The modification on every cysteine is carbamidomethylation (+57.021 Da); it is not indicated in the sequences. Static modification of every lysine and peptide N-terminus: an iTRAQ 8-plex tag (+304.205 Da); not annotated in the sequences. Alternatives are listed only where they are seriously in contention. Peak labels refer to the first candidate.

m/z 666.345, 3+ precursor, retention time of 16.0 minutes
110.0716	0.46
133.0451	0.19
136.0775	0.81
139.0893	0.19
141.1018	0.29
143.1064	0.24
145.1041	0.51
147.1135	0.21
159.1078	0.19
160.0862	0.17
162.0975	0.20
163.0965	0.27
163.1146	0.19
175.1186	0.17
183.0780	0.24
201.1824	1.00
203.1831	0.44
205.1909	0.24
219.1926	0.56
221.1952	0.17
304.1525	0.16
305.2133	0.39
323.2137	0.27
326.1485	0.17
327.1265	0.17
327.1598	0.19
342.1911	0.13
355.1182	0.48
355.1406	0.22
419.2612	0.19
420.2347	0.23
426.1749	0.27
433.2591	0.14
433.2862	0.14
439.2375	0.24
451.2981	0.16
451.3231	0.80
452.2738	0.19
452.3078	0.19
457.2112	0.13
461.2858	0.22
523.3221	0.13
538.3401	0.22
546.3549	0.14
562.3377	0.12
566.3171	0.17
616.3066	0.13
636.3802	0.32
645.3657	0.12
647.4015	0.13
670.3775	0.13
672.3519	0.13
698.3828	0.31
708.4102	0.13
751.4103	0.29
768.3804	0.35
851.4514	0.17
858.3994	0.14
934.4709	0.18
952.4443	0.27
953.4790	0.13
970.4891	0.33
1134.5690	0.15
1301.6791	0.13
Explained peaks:
451.3231  y1 +K
751.4103  y4 +DGQ
452.2738  b1 +F
566.3171  b3 +GG
768.3804  b5 +SD
970.4891  b7 +TT
562.3377  y2-NH3
952.4443  b7-H2O
136.0775  imm(Y)
Candidate: FGGSDTTYIDGQK (95%)
Modified residues: only the fixed ones; Molecular formula: C74[13C]14H137N21[15N]2O29; Calculated mass: 1996.0363 Da; Explained intensity: 21%; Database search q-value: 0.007; Protein match: CG-1 domain-containing protein (Ahy_A10g050816, A0A445BAK6); Residues: 269-281; Neutral mass: 1996.013 Da; Residues whose order the peaks leave open: S4-D5, Y8-I9, D10-Q12

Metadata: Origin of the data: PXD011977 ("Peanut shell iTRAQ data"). Sample organism: Arachis hypogaea. Sample conditions: run type: fraction series; material: shell; extract: high-pH reversed-phase peptide fraction; itraq channels: mixed treatment conditions. Digestion of the proteins employed trypsin. Instrument | TripleTOF 5600.